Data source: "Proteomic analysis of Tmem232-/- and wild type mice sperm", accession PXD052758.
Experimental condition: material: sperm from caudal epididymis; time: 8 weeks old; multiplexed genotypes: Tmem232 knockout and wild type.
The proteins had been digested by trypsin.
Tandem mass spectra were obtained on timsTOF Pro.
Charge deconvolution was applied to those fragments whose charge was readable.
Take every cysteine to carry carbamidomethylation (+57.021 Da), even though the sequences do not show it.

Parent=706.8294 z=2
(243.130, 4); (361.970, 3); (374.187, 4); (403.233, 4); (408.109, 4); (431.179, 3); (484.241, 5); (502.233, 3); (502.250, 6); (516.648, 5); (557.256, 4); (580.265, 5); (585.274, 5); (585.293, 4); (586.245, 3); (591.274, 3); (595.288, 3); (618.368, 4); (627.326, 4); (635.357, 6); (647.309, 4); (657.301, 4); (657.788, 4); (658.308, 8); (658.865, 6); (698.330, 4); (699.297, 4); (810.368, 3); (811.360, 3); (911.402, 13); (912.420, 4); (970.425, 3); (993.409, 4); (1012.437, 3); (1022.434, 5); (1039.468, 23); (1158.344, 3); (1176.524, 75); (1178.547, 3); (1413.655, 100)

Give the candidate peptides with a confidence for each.
VHHQTYEDIDR, probability 0.99

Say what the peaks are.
{"b3": 374.187, "y3": 403.233, "b4-H2O": 484.241, "b4": 502.250, "y9-NH3++": 580.265, "b5-H2O": 585.293, "y5": 647.309, "y10++": 657.301, "parent-NH3++": 698.330, "y6": 810.368, "y7": 911.402, "b8-NH3": 993.409, "y8-NH3": 1022.434, "y8": 1039.468, "y9": 1176.524}

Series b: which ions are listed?
b3 and b4.

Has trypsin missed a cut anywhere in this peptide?
Zero.

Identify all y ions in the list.
y3, y5, y6, y7, y8, y9 and y10.